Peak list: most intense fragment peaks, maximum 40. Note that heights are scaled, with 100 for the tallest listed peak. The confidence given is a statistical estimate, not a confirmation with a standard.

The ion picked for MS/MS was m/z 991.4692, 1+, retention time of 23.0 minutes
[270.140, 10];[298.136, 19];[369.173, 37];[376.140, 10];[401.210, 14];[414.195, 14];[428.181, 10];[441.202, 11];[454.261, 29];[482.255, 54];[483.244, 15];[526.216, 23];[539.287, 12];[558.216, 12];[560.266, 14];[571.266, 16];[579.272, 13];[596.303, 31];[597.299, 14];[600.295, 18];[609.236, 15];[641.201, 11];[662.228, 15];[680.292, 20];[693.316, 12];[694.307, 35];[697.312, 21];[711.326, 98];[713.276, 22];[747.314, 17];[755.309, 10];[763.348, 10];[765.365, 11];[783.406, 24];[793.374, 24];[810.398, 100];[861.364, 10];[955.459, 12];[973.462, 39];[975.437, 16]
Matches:
  PEAAINDVY (0.99)
Calculated mass: 990.4658 Da; Precursor error: -3.9 ppm; Backbone bonds with an ion: 7 of 8; Observed mass: 990.462 Da; Residues whose order the peaks leave open: P1-E2
Assignments:
- 270.140: a3+
- 298.136: b3+
- 369.173: b4+
- 414.195: int AIND
- 454.261: a5+
- 482.255: b5+
- 579.272: b6-NH3+
- 596.303: b6+
- 597.299: b6+ isotope
- 693.316: b7-H2O+
- 694.307: b7-NH3+
- 711.326: b7+
- 765.365: y7+
- 793.374: b8-NH3+
- 810.398: b8+
- 973.462: precursor-H2O+

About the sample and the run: Organism: Homo sapiens. Sample conditions: material: pleural effusion cells; clinical group: epithelioid malignant pleural mesothelioma; extract: HLA class I peptides (W6/32 immunoprecipitation). Take into account that no protease digestion was applied to these peptides. The instrument used was Bruker Daltonics timsTOF series.